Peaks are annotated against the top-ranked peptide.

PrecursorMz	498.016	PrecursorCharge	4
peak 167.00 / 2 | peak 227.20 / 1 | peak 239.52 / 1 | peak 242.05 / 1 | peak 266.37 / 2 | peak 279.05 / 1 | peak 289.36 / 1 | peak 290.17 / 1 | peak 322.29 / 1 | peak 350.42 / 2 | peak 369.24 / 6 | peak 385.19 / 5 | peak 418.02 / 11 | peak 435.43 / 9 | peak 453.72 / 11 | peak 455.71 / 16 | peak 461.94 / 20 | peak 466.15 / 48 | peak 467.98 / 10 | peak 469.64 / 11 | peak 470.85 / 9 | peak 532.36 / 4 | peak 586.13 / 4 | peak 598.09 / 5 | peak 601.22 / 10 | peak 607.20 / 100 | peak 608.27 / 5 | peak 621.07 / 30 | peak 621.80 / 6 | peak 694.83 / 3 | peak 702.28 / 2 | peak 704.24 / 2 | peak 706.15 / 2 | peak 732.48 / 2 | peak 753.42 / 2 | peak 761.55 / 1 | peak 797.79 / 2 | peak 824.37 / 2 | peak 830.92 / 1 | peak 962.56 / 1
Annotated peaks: none made
Top hit: not identified

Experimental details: organism=Arabidopsis thaliana. Proteins were proteolysed with trypsin. The instrument used was LTQ Orbitrap Velos. Fragment tolerance: 0.5 m/z.